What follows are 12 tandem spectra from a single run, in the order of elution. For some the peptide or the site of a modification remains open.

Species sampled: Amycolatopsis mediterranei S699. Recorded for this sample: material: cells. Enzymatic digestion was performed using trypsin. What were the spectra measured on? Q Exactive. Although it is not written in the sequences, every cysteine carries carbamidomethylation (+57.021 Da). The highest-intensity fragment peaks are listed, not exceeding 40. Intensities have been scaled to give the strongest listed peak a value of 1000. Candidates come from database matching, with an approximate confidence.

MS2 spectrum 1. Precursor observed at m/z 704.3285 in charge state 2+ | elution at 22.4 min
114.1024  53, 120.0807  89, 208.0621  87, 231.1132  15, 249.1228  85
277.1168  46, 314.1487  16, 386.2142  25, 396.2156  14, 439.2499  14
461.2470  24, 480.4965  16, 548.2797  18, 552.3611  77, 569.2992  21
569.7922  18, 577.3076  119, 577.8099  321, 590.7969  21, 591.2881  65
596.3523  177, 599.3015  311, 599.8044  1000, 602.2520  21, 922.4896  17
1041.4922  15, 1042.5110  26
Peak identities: 577.3076 y5
Leading candidate: VAGTPEEM(+15.99)IEGMK [about even]; alternatively VAGTPEEMIEGM(+15.99)K [less likely]

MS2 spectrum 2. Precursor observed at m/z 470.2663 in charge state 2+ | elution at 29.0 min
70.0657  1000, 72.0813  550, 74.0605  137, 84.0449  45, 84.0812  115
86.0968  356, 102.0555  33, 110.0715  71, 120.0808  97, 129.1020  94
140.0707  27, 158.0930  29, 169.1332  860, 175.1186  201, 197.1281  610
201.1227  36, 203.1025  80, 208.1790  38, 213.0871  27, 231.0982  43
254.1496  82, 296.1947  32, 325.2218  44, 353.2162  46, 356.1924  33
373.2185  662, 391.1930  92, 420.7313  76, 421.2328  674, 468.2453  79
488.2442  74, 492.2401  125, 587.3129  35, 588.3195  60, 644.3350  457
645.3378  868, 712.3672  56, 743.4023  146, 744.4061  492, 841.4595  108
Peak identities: nothing assigned
Leading candidate: unidentified

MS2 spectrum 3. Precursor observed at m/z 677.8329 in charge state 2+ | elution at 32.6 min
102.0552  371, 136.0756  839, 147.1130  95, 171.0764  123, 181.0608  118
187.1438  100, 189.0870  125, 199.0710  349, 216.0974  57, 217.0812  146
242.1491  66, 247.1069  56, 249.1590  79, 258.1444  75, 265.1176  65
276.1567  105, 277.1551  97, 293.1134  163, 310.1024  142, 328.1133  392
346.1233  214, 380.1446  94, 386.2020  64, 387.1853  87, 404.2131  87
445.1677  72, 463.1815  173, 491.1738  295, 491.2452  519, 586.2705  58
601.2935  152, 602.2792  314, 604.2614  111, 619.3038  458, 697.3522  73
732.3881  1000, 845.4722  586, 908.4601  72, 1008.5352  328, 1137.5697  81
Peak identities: nothing assigned
Leading candidate: unknown
Part of the spectrum fits: ESEYLLQSQEK (2+, m/z 677.33): 147.1130 y1 | 217.0812 b2 | 276.1567 y2 | 346.1233 b3 | 404.2131 y3 | 491.2452 y4 | 619.3038 y5 | 732.3881 y6 | 845.4722 y7 | 1008.5352 y8

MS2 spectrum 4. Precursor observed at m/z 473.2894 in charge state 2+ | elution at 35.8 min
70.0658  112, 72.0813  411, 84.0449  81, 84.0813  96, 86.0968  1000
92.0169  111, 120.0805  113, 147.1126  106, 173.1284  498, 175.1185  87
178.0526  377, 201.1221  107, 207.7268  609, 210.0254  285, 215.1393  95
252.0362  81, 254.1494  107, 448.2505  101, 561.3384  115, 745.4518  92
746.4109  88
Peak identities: 175.1185 y1 +R | 448.2505 y4 +TTA | 561.3384 y5 +L | 745.4518 y7 +AL | 201.1221 b2 +LS | 254.1494 b3-H2O | 173.1284 a2 | 215.1393 int(LT) | 86.0968 imm L/I
Leading candidate: LSALLTTAR [more likely than not]

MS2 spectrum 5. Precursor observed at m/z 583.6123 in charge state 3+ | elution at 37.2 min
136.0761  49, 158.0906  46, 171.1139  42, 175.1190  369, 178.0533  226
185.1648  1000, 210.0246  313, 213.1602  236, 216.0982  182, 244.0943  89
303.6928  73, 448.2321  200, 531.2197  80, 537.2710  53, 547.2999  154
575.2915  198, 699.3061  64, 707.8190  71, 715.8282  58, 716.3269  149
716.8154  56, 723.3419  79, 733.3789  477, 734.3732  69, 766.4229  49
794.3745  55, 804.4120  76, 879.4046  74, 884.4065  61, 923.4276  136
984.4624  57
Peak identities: nothing assigned
Leading candidate: no confident match

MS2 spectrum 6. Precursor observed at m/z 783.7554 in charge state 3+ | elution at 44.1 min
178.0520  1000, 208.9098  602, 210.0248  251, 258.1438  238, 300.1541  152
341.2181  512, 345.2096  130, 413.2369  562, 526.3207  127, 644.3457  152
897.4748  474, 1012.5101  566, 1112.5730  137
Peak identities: 644.3457 y5 | 897.4748 y8 +GPV | 1012.5101 y9 +D | 341.2181 b3 +VLQ
Leading candidate: VLQLPSAATGATQVDGPVQVQNR [about even]

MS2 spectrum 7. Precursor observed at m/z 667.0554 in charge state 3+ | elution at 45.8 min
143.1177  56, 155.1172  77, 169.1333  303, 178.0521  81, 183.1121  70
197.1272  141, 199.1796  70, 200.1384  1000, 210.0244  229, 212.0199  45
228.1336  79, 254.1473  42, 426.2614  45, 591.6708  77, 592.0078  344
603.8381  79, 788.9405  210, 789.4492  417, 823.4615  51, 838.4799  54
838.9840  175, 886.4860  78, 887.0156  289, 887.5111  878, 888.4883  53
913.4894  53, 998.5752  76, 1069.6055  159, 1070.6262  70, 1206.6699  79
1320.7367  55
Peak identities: nothing assigned
Leading candidate: unidentified

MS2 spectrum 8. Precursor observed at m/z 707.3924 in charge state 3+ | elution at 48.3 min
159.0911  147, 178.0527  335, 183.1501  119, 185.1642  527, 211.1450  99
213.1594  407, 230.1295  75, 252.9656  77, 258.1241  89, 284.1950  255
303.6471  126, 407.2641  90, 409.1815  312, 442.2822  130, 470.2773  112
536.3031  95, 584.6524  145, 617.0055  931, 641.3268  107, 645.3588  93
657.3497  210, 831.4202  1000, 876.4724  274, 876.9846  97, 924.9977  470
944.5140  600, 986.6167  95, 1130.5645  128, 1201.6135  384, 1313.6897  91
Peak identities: 1313.6897 y12 | 657.3497 y12^2 | 876.4724 y16^2 | 924.9977 y17^2 +P | 617.0055 y17^3
Leading candidate: SALPPLVEPAAELTKEEVAR [about even]
Probably mixed in: IVAWIGEAVEAGAK (2+, m/z 707.39): 213.1594 b2 | 284.1950 b3 | 470.2773 b4 | 645.3588 y7 | 831.4202 y9 | 1201.6135 y12

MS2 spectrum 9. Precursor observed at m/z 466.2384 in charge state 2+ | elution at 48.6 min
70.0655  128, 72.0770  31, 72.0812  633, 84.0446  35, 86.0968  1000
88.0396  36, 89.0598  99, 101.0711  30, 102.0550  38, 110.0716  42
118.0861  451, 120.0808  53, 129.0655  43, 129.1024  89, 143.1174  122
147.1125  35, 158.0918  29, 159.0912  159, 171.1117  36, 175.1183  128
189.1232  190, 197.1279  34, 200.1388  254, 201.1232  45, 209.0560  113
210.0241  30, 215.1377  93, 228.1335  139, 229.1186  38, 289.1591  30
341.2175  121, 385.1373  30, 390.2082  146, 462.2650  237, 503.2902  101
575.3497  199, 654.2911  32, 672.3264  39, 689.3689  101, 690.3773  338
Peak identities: 118.0861 y1 +V | 189.1232 y2 +A | 228.1335 b2 +NL | 341.2175 b3 +L | 171.1117 y2-H2O | 200.1388 a2 | 201.1232 int(LS) | 72.0812 imm V | 84.0446 imm E-H2O | 86.0968 imm L/I | 88.0396 imm D | 102.0550 imm E
Leading candidate: NLLSDEAAV [about even]

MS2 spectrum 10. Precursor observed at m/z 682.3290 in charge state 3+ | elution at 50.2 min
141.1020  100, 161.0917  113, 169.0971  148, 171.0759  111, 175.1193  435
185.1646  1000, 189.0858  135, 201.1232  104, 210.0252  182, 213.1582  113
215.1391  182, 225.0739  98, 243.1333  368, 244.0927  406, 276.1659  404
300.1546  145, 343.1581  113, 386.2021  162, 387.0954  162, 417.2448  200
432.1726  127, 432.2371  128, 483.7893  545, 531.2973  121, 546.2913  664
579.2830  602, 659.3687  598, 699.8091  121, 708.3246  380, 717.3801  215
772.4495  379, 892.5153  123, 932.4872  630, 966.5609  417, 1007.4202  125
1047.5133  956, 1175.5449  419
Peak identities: nothing assigned
Leading candidate: unknown

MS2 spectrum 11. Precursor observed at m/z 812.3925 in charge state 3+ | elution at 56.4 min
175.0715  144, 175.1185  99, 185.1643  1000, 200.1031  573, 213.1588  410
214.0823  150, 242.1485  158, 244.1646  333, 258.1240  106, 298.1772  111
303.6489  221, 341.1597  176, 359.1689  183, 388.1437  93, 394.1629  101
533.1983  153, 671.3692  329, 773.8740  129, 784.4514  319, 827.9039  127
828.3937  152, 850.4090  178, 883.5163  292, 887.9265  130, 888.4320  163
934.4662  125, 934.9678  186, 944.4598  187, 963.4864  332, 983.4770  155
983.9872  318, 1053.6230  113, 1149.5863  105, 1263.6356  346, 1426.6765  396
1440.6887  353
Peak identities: nothing assigned
Leading candidate: no peptide assigned

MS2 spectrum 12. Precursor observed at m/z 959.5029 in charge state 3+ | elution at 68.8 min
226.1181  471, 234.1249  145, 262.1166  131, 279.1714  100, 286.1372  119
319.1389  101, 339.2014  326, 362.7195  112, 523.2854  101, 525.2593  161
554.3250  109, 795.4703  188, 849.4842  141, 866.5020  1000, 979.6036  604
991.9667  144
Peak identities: 279.1714 y2 +LF | 795.4703 b8 | 866.5020 b9 +A | 979.6036 b10 +L | 523.2854 b5-NH3 | 849.4842 b9-NH3 | 226.1181 int(PQ) | 286.1372 int(VEG) | 339.2014 int(LPQ)
Leading candidate: QVLAQIAAALPQIADGYQSTDSAVEGLF [about even]